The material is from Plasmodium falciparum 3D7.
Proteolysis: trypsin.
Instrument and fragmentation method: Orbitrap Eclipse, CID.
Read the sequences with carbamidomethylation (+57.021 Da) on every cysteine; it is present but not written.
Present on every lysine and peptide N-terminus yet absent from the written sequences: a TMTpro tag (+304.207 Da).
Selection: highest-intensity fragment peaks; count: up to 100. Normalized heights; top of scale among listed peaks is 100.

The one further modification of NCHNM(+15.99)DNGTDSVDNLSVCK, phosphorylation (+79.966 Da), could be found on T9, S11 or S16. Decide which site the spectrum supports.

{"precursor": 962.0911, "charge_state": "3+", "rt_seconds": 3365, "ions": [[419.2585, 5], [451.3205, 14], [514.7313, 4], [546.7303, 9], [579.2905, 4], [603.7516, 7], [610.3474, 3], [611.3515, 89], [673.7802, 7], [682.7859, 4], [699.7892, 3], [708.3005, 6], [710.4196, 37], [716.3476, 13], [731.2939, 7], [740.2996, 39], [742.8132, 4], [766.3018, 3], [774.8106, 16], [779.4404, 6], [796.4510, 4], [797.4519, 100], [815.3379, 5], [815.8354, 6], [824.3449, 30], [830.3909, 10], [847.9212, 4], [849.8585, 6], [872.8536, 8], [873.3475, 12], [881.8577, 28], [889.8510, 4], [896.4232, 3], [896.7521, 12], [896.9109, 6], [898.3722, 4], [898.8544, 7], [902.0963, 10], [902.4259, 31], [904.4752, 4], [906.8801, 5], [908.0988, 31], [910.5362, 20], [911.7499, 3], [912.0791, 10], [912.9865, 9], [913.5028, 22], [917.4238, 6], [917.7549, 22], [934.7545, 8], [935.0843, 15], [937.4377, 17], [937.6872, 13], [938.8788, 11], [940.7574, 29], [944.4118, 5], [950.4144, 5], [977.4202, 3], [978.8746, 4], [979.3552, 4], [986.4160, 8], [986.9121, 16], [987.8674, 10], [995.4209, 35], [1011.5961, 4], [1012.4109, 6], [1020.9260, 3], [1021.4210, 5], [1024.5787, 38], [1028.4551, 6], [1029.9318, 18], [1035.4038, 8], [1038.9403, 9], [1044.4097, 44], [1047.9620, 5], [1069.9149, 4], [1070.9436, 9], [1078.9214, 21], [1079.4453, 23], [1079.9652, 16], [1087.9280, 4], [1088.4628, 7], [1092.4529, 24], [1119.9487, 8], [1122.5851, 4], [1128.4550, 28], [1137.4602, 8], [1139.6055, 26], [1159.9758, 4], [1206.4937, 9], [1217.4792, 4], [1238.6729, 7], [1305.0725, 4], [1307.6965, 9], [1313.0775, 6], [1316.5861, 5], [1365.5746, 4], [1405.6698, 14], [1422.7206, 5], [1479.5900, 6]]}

The modification sits at S11, so the peptide is NCHNM(+15.99)DNGTDS(+79.97)VDNLSVCK. The assignment to S11 agrees with b10++ at 740.2996, y9+ at 1405.6698 and b10+ at 1479.5900, while the assignment to T9 does not. With the modification on S11 there is a fit to y4+ at 797.4519, y6+ at 1024.5787 and b15++ at 1044.4097; with it on S16 there is not.

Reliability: 0.98
Identified fragments: 797.45 y4+; 611.35 y2+; 1044.41 b15++; 740.30 b10++; 1024.58 y6+; 710.42 y3+; 995.42 b15-H3PO4++; 824.34 b12-H3PO4++; 940.76 prec-CH4SO+++; 881.86 b13-H3PO4++; 1128.46 b17-H2O++; 1139.61 y7+; 1092.45 b6+; 1078.92 b16-H2O++; 910.54 y5+; 774.81 b11-H3PO4++; 451.32 y1+; 1405.67 y9+; 716.35 b3+; 938.88 b14-H3PO4++; 987.87 b14++; 830.39 b4+; 1038.94 b16-H3PO4++; 546.73 b6++; 1206.49 b7+; 1307.70 y9-H3PO4+; 1137.46 b17++; 1035.40 b15-H2O++; 1238.67 y8+; 673.78 b9-H2O++; 603.75 b7++; 731.29 b10-H2O++; 1088.46 b17-H3PO4++; 779.44 y4-H2O+; 896.91 y13++; 1479.59 b10+; 1028.46 b6-CH4SO+; 419.26 b1+; 1422.72 y10-H3PO4+; 1217.48 b18++; 1087.93 b16++; 847.92 y13-H3PO4++; 1122.59 y7-NH3+; 579.29 b2+; 682.79 b9++; 979.36 b14-NH3++; 977.42 b5+